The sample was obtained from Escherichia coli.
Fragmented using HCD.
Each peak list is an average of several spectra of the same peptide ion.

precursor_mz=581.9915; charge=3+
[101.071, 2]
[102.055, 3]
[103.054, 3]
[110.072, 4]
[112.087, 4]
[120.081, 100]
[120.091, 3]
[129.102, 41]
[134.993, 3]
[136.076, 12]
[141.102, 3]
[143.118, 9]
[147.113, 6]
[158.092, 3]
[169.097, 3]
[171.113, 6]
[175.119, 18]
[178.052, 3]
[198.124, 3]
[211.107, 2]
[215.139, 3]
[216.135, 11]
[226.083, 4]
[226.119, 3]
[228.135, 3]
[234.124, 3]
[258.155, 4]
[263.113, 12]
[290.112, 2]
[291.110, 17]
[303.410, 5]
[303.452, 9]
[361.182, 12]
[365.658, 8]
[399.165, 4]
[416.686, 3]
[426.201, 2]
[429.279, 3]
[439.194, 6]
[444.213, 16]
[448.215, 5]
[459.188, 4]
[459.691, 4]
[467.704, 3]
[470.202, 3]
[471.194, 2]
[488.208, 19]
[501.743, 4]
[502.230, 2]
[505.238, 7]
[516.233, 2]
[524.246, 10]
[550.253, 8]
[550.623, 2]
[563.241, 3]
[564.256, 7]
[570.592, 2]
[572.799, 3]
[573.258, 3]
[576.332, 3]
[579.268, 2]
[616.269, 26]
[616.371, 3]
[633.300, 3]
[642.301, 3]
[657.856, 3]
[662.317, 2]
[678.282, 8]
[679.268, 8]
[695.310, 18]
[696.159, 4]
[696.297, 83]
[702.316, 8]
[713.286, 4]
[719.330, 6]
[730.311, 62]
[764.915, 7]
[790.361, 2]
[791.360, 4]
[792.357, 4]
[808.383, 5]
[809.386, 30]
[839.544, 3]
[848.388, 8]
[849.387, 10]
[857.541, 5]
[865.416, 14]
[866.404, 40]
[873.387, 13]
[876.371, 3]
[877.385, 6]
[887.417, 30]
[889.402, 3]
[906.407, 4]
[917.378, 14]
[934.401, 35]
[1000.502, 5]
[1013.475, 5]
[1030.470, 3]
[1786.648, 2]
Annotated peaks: 887.417 is y9 | 175.119 is y1 | 444.213 is y9 2+ | 216.135 is b2 | 702.316 is y7-NH3 | 764.915 is y15 2+ | 719.330 is y7 | 1000.502 is y10 | 448.215 is y4 | 857.541 is b8 | 112.087 is Imm-R-NH3 | 198.124 is b2-H2O | 158.092 is y1-NH3 | 563.241 is y5 | 616.371 is b6 | 657.856 is y13 2+ | 839.544 is b8-H2O | 429.279 is b8 2+ | 790.361 is y8 | 662.317 is y6
Candidate sequences: {"SKTLSVKIPAGVDTGDR": "good"}
Calculated mass: 1742.9527 Da
Matched intensity: 15%
Residues the ladder does not order: S1-K2, T3-L4, S5-V6, T14-D16